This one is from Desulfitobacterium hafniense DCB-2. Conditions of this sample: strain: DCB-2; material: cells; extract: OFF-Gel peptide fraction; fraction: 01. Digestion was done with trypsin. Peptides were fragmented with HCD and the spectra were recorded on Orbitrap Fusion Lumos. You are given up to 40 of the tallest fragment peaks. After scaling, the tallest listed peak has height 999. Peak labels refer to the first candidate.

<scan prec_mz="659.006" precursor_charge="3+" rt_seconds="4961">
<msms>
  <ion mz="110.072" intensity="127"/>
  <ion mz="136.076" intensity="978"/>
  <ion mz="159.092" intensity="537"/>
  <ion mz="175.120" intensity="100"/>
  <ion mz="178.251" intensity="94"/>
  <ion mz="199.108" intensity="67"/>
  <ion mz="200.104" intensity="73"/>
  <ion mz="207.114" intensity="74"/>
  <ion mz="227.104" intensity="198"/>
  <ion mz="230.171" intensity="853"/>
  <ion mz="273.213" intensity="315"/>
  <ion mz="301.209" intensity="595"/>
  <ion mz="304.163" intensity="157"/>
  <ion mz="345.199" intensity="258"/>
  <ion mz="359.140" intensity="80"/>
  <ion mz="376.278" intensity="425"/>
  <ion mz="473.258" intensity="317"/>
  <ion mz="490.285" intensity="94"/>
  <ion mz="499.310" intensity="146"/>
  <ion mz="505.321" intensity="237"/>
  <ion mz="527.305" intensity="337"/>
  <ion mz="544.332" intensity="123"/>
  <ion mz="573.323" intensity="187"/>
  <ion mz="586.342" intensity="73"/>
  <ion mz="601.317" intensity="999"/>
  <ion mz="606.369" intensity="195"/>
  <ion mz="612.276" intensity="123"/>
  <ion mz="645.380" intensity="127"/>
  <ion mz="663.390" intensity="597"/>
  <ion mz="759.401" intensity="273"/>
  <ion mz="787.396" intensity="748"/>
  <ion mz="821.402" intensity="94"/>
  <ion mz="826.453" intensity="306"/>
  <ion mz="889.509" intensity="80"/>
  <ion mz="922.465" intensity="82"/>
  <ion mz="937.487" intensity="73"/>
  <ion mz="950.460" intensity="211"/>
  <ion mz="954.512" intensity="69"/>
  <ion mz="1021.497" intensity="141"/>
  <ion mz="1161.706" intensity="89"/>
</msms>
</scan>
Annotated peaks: 136.076 [immonium Y], 159.092 [immonium W], 200.104 [int(AQ)], 230.171 [intact tag], 345.199 [b_1], 376.278 [y_1], 473.258 [b_3], 505.321 [y_2], 573.323 [a_4], 601.317 [b_4], 606.369 [y_3], 645.380 [y_4-18], 663.390 [y_4], 759.401 [a_5], 787.396 [b_5], 826.453 [y_5], 922.465 [a_6], 937.487 [y_6-17], 950.460 [b_6], 954.512 [y_6], 1021.497 [b_7]
Top hit: [+229.1629]-N[+0.9840]GAQWYAQYGTEK[+229.1629] 0.99
Mods: a TMT 6/10/11-plex tag on the N-terminus, deamidation on N1 and a TMT 6/10/11-plex tag on K13
Molecular formula: C84[13C]8H133N19[15N]2O27
Theoretical neutral mass: 1973.9889 Da
Backbone bonds with an ion: 11 of 12
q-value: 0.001
Protein match: NADH dehydrogenase (Quinone) (Dhaf_1397, B8FNS8)
Residues: 335-347
Species: Desulfitobacterium hafniense